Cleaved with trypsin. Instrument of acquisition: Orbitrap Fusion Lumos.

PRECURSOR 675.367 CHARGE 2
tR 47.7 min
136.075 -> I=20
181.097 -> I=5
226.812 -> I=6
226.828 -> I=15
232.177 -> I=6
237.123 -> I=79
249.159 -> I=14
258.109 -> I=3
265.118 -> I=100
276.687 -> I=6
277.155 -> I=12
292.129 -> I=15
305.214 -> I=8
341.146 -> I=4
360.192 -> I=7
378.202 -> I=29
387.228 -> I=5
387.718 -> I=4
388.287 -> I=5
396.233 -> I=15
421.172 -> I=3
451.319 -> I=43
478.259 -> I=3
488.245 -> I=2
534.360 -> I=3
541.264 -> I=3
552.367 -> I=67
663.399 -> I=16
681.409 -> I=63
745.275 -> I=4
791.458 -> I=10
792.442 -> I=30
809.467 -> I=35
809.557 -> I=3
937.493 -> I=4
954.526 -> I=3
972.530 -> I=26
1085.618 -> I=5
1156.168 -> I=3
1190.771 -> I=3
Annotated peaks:
m/z 451.319: y1
m/z 552.367: y2
m/z 681.409: y3
m/z 809.467: y4
m/z 972.530: y5
m/z 1085.618: y6
m/z 265.118: b2
m/z 378.202: b3
m/z 541.264: b4
m/z 534.360: y2-H2O
m/z 663.399: y3-H2O
m/z 791.458: y4-H2O
m/z 792.442: y4-NH3
m/z 396.233: y4-H2O^2
m/z 954.526: y5-H2O
m/z 478.259: y5-NH3^2
m/z 360.192: b3-H2O
m/z 237.123: a2
m/z 249.159: int(YL-CO)
m/z 258.109: int(QE)
m/z 277.155: int(YL)
m/z 292.129: int(YQ)
m/z 421.172: int(YQE)
m/z 136.075: immonium Y
m/z 305.214: cleaved tag
Rank 1: TYLYQETK(tmtpro), probability 99%
Calculated mass: 1348.7199 Da | Observed mass: 1348.719 Da